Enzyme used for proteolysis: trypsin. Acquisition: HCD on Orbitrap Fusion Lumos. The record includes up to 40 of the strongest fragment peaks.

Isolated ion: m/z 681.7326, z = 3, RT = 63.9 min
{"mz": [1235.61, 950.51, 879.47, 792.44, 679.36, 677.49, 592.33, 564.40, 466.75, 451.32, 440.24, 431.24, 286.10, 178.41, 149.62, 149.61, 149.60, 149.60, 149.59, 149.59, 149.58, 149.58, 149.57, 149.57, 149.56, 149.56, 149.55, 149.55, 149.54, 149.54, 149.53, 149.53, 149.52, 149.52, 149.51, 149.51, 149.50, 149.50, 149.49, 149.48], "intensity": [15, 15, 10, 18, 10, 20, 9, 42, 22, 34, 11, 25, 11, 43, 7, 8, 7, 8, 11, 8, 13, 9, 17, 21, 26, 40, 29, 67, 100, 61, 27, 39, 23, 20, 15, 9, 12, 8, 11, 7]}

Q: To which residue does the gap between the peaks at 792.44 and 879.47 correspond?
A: Gap: 87.03 | Match: serine (S) | Residue mass: 87.03

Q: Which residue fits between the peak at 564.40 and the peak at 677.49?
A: Difference 113.09, in line with leucine or isoleucine (L/I) (residue mass 113.08).

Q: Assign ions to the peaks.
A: y1 at 451.32, y2 at 564.40, b3 at 592.33, y3 at 677.49, b4 at 679.36, b5 at 792.44, b6 at 879.47, b7 at 950.51, b10-H2O at 1235.61

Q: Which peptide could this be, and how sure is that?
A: [+304.2071]-GTESLSASESLILK[+304.2071], 99%

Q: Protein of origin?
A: E3 ubiquitin-protein ligase MYCBP2 (MYCBP2, O75592), residues 2760 to 2773.

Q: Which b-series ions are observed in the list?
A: b3, b4, b5, b6 and b7.

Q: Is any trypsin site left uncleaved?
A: None.

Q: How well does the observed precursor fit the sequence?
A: Calc. m/z 681.7325, error +0.2 ppm.